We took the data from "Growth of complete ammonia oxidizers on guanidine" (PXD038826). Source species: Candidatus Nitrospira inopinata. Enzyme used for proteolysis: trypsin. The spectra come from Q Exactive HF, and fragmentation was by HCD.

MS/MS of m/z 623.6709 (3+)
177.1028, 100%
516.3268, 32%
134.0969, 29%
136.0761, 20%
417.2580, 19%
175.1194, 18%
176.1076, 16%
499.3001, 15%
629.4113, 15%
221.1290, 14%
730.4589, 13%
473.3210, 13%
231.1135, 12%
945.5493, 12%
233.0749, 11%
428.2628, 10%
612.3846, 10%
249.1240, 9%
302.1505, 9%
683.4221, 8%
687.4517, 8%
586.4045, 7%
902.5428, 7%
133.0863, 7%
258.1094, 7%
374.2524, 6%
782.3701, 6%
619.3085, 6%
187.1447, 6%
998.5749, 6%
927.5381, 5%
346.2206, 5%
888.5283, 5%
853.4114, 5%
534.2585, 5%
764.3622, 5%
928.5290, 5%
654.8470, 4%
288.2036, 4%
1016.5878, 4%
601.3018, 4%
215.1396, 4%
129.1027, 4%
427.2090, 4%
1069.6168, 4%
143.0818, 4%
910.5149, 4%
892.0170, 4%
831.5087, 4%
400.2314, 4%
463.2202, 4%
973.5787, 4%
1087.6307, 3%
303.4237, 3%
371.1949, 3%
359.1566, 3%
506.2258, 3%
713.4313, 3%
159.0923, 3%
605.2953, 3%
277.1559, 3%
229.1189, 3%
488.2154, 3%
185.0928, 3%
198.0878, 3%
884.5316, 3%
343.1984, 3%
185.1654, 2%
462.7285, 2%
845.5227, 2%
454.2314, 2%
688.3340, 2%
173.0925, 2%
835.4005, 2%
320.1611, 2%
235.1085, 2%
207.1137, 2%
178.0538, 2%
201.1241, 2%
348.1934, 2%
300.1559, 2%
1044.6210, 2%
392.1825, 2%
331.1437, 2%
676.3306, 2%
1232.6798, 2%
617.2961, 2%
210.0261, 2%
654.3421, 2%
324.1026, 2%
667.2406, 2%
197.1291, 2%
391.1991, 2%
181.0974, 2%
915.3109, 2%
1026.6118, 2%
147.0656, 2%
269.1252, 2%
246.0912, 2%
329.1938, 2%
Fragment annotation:
m/z 516.3268: y4
m/z 136.0761: imm Y
m/z 417.2580: y3
m/z 175.1194: y1
m/z 499.3001: y4-NH3
m/z 629.4113: y5
m/z 221.1290: a2
m/z 730.4589: y6
m/z 231.1135: b2-H2O
m/z 945.5493: y9
m/z 612.3846: y5-NH3
m/z 249.1240: b2
m/z 302.1505: b3-H2O
m/z 258.1094: int AAD
m/z 782.3701: b7
m/z 619.3085: b6
m/z 187.1447: int TL-CO
m/z 998.5749: y10-H2O
m/z 927.5381: y9-H2O
m/z 346.2206: y2
m/z 888.5283: y8
m/z 853.4114: b8
m/z 764.3622: b7-H2O
m/z 928.5290: y9-NH3
m/z 1016.5878: y10
m/z 601.3018: b6-H2O
m/z 215.1396: int TL
m/z 1069.6168: y11-H2O
m/z 143.0818: int AA
m/z 831.5087: y7
m/z 400.2314: y3-NH3
m/z 463.2202: int ADLY
m/z 1087.6307: y11
m/z 371.1949: int AADL
m/z 359.1566: int TAAD
m/z 506.2258: b5
m/z 713.4313: y6-NH3
m/z 277.1559: int LY
m/z 229.1189: int DL
m/z 488.2154: b5-H2O
m/z 173.0925: int TA
m/z 835.4005: b8-H2O
m/z 320.1611: b3
m/z 235.1085: int YA
m/z 207.1137: int YA-CO
m/z 201.1241: int DL-CO
m/z 348.1934: int LYA
m/z 300.1559: int ADL
m/z 392.1825: int DLY
m/z 1232.6798: y12-H2O
m/z 197.1291: int TL-H2O
m/z 391.1991: b4
m/z 329.1938: y2-NH3
What it could be: {"FTAADLYAAGGTTLVAK[Carbamyl]R": "90%"}
Chemical formula: C83H133N23O26
Theoretical neutral mass: 1867.9792 Da
Taxon: Candidatus Nitrospira
Order not shown by the fragments: F1-T2